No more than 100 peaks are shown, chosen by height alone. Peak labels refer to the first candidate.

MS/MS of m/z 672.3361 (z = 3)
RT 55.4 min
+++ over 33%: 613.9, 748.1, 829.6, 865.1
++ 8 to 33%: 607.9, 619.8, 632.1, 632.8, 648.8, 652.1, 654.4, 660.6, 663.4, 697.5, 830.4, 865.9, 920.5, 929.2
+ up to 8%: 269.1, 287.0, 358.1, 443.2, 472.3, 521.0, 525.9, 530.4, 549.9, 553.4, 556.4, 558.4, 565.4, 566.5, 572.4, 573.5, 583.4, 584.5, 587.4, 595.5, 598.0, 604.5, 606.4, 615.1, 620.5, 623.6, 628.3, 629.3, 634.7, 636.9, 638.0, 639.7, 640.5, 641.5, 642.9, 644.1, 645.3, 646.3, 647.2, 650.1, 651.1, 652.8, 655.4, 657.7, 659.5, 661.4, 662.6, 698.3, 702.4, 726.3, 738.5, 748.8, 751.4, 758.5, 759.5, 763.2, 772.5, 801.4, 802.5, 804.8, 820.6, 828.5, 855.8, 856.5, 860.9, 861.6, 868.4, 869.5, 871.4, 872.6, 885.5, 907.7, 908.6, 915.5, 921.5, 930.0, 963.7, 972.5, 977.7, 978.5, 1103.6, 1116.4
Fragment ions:
* 865.1 = y15²⁺
* 829.6 = y14²⁺
* 613.9 = y16-H2O³⁺
* 748.1 = y13²⁺
* 929.2 = y16²⁺
* 619.8 = y16³⁺
* 697.5 = y12²⁺
* 358.1 = b4
* 972.5 = y17²⁺
* 472.3 = y4
* 587.4 = y5
* 702.4 = y6
Best candidate: ASQAYTDLDGKYDDLLVK
Match probability: 99%
Could also be: none
Formula: C89H139N21O32 | Monoisotopic mass: 2013.9895 Da | Explained intensity: 46% | Bonds covered: 9 of 17 | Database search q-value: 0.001 | Observed mass: 2013.986 Da | Order taken from the database: D7-Y12, L15-K18

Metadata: Enzyme used for proteolysis: trypsin. MS/MS on LTQ Orbitrap Velos, fragmentation by CID. Fragment tolerance: 0.5 m/z.